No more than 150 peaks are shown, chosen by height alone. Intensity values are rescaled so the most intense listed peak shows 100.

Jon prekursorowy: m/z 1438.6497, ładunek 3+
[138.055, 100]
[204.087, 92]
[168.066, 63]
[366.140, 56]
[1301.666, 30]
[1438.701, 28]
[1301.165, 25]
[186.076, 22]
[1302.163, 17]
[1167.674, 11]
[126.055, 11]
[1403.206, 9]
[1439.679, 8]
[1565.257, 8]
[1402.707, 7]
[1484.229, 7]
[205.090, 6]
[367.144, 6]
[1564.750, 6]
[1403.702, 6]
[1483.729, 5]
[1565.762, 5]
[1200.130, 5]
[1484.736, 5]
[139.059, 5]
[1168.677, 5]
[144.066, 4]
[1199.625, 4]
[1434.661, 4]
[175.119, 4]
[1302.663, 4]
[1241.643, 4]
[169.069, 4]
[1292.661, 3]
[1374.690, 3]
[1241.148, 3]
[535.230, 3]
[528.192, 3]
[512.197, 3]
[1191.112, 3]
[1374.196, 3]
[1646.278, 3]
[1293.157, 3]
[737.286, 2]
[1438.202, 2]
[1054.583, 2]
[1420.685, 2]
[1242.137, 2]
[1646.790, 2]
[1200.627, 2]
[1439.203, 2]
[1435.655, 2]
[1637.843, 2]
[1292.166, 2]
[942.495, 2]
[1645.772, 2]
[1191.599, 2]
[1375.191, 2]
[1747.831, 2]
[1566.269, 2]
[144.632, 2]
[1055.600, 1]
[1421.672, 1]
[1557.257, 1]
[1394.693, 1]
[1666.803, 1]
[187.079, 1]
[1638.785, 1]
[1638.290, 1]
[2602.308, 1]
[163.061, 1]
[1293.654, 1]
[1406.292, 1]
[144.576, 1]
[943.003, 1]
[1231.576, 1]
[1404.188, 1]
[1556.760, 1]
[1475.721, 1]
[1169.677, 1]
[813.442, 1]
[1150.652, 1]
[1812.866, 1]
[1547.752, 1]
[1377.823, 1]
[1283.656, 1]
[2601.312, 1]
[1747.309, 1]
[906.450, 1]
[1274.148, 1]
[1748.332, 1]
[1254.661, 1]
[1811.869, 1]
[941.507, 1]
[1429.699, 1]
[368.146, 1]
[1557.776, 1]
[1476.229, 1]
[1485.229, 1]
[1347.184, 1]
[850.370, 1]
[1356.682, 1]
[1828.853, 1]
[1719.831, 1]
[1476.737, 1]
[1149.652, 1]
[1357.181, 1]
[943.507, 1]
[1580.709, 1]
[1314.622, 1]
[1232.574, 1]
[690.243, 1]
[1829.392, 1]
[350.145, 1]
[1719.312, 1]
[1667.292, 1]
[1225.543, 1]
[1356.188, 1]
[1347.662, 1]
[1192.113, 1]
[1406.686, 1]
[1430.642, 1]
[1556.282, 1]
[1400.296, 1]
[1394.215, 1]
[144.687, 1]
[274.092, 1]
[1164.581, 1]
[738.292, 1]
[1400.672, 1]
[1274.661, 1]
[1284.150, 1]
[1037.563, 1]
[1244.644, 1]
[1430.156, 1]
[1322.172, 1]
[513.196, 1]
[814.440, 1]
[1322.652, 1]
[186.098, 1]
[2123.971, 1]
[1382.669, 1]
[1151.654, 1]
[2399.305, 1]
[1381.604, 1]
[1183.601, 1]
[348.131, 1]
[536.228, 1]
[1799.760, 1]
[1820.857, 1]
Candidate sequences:
- KIESINQQLLPLGNISDNMDR with an N-glycan of about 1915 Da, composition not settled, taking the precursor as the M+1 isotope peak - good, 90%
Identified fragments: 138.055 ox HexNAc fragment, 139.059 ox HexNAc fragment 13C, 144.066 ox HexNAc fragment, 168.066 ox HexNAc-2H2O, 169.069 ox HexNAc-2H2O 13C, 175.119 y1, 186.076 ox HexNAc-H2O, 187.079 ox HexNAc-H2O 13C, 204.087 ox HexNAc, 205.090 ox HexNAc 13C, 366.140 ox HexHexNAc, 367.144 ox HexHexNAc 13C, 368.146 ox HexHexNAc 13C2, 512.197 ox HexHexNAcFuc, 513.196 ox HexHexNAcFuc 13C, 528.192 ox Hex2HexNAc, 535.230 y4, 536.228 y4 13C, 737.286 y6, 738.292 y6 13C, 813.442 b7, 814.440 b7 13C, 1054.583 b9, 1150.652 b10-NH3, 1151.654 b10-NH3 13C, 1167.674 b10, 1168.677 b10 13C, 1169.677 b10 13C2, 1199.625 Y0++, 1200.130 Y0++ 13C, 1200.627 Y0++ 13C2, 1231.576 y11, 1232.574 y11 13C, 1301.165 Y1++, 1301.666 Y1++ 13C, 1302.163 Y1++ 13C2, 1302.663 Y1++ 13C3, 1374.196 Y1+Fuc++, 1374.690 Y1+Fuc++ 13C, 1375.191 Y1+Fuc++ 13C2, 1377.823 b12, 1402.707 Y2++, 1403.206 Y2++ 13C, 1403.702 Y2++ 13C2, 1475.721 Y2+Fuc++, 1476.229 Y2+Fuc++ 13C, 1476.737 Y2+Fuc++ 13C2, 1483.729 Y3++, 1484.229 Y3++ 13C, 1484.736 Y3++ 13C2, 1485.229 Y3++ 13C3, 1564.750 Y4++, 1565.257 Y4++ 13C, 1565.762 Y4++ 13C2, 1566.269 Y4++ 13C3, 1645.772 Y5++, 1646.278 Y5++ 13C, 1646.790 Y5++ 13C2, 2601.312 Y1, 2602.308 Y1 13C

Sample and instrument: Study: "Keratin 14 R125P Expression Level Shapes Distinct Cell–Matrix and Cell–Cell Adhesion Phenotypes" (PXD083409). Source organism: Homo sapiens. Experimental condition: material: integrin adhesion complexes from keratinocytes; time: 72 h culture; extract: DTBP-crosslinked integrin adhesion complex isolation, in-gel trypsin digestion. The digesting enzyme was trypsin. Analysis was carried out on Q Exactive HF.